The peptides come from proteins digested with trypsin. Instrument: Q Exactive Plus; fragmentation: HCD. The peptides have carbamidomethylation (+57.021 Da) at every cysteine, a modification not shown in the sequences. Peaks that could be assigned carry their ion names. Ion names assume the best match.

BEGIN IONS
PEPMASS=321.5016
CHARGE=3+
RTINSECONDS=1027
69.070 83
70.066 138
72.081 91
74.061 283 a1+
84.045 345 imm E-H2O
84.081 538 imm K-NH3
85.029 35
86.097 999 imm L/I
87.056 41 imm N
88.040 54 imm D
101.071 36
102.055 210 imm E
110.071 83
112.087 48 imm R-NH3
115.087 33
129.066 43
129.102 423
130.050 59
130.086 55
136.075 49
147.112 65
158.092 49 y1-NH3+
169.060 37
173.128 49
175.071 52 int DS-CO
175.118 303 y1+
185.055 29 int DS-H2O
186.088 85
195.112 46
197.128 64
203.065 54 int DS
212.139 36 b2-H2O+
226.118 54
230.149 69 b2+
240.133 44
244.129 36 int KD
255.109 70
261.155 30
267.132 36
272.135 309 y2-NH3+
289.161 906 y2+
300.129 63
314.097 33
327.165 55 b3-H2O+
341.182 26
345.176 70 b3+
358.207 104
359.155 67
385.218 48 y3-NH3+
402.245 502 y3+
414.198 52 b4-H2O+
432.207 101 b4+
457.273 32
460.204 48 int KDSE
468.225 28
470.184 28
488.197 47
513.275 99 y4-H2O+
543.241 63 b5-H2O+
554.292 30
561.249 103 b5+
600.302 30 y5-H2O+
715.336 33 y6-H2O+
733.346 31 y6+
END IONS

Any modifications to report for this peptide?
The answer is no.

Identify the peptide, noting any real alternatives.
TKDSEINR
Probability: 0.99

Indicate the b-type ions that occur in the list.
b2, b3, b4 and b5.

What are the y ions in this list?
y1, y2, y3 and y6.

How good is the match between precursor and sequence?
Theoretical m/z 321.5016; mass error +0.1 ppm.

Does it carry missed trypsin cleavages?
After K2; 1 in total.